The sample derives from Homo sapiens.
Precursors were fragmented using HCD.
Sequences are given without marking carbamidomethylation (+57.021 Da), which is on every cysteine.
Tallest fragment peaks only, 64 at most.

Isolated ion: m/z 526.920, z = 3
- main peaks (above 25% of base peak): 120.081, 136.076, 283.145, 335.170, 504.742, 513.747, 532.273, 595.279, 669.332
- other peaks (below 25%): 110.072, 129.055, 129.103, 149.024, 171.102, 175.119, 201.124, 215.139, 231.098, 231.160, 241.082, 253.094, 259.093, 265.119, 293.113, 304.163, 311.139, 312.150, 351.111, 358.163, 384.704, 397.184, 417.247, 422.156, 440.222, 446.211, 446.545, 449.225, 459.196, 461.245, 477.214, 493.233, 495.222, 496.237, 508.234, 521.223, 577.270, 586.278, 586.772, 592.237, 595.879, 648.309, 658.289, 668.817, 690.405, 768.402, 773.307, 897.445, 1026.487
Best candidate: (carb)-AKFYEEVHDLER - high
Mods: carbamylation on the N-terminus
Chemical formula: C70H103N19O23
Calculated monoisotopic mass: 1577.7474 Da
Explained intensity: 93%
Bonds covered: 10 of 11
Measured neutral mass: 1577.738 Da
Order not shown by the fragments: A1-K2
Peak labels:
110.072,imm. H
120.081,imm. F
136.076,imm. Y
175.119,y1
231.098,internal EE-CO
241.082,internal EE-H2O
253.094,internal HD
259.093,internal EE
265.119,internal YE-CO
283.145,internal FY-CO
293.113,internal YE
304.163,y2
311.139,internal FY
335.170,y5++
358.163,internal EEV
384.704,y6++
397.184,b6-H2O++
417.247,y3
422.156,internal YEE
440.222,y7-H2O++
446.211,y10+++
446.545,y10+++ isotope
449.225,y7++
495.222,internal EEVH
504.742,y8-H2O++
513.747,y8++
521.223,internal YEEV
532.273,y4
586.278,y9-H2O++
595.279,y9++
668.817,y10++
669.332,y5
768.402,y6
897.445,y7
1026.487,y8